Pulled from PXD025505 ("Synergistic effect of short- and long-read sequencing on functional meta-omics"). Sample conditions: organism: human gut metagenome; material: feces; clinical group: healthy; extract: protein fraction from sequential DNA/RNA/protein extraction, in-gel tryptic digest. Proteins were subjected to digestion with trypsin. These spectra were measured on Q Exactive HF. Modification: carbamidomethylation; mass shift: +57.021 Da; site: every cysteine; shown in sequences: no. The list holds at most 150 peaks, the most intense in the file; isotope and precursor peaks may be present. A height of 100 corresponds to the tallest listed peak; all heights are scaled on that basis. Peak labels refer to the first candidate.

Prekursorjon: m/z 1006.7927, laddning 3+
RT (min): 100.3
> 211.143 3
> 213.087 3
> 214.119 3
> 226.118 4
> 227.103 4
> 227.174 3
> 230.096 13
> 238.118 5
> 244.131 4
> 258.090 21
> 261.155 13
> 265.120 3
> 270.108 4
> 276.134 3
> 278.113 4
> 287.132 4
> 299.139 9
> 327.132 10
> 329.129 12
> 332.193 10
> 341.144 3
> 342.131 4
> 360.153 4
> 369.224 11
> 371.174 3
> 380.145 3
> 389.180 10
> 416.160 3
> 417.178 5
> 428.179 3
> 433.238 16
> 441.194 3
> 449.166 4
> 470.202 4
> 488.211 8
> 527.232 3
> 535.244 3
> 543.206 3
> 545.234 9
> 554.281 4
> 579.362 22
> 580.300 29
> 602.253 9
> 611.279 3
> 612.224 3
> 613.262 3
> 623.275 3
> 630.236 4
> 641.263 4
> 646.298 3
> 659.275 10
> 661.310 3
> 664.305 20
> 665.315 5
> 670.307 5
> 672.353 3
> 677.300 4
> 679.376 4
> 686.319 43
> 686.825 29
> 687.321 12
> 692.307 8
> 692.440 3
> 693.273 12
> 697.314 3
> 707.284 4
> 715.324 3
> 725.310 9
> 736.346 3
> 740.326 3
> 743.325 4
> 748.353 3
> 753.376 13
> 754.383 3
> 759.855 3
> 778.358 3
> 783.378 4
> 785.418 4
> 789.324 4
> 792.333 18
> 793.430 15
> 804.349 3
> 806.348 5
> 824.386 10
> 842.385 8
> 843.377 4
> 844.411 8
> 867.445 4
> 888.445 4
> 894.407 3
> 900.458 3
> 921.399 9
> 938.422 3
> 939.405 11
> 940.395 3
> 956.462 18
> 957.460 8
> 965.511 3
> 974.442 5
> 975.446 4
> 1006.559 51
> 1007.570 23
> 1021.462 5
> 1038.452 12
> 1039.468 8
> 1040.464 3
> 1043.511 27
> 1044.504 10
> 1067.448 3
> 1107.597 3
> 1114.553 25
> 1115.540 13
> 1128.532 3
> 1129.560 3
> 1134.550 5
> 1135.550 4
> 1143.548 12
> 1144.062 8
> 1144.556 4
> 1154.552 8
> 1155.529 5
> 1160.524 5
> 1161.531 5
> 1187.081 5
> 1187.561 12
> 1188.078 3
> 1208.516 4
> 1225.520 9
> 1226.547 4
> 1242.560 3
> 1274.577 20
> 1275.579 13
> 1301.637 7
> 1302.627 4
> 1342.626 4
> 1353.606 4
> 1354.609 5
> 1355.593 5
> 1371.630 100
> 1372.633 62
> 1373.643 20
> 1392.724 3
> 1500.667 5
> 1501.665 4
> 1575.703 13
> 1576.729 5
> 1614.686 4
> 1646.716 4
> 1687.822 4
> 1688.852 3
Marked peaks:
m/z 261.155: y_2
m/z 332.193: y_3
m/z 433.238: y_4
m/z 580.300: y_5
m/z 679.376: y_6
m/z 793.430: y_7
m/z 956.462: y_8
m/z 1043.511: y_9
m/z 1114.553: y_10
m/z 1274.577: y_11
m/z 1371.630: y_12
m/z 686.319: y_12^2
m/z 759.855: y_13^2
m/z 1575.703: y_14
m/z 327.132: b_2
m/z 428.179: b_3
m/z 543.206: b_4
m/z 630.236: b_5
m/z 743.325: b_6
m/z 842.385: b_7
m/z 1225.520: b_11
m/z 1500.667: b_14
m/z 244.131: y_2-NH3
m/z 1353.606: y_12-H2O
m/z 677.300: y_12-H2O^2
m/z 974.442: y_18-H2O^2
m/z 612.224: b_5-H2O
m/z 725.310: b_6-H2O
m/z 824.386: b_7-H2O
m/z 938.422: b_8-H2O
m/z 939.405: b_8-NH3
m/z 1208.516: b_11-NH3
m/z 1354.609: b_12-H2O
m/z 1355.593: b_12-NH3
m/z 299.139: a_2
m/z 715.324: a_6
m/z 213.087: internal PD
m/z 214.119: internal VN
m/z 230.096: internal PC-CO
m/z 258.090: internal PC
m/z 265.120: internal YT
m/z 270.108: internal PDG
m/z 276.134: internal GFA
m/z 278.113: internal YN
m/z 287.132: internal TAN
m/z 329.129: internal PCA
m/z 380.145: internal YTD
m/z 416.160: internal PCAS
m/z 417.178: internal PDGF
m/z 488.211: internal PDGFA
m/z 545.234: internal PDGFAG
m/z 686.825: y_12^2 13C
m/z 687.321: y_12^2 13C2
m/z 957.460: y_8 13C
m/z 1275.579: y_11 13C
m/z 1372.633: y_12 13C
m/z 1373.643: y_12 13C2
m/z 1501.665: b_14 13C
Putative IDs: {"YYTDSIVNPDGFAGFPCASYNVFTANK": "99%"}
Theoretical neutral mass: 3017.3542 Da; Error: +0.7 ppm; Intensity explained: 55%; Bond coverage: 20 of 26; Precursor neutral mass: 3017.356 Da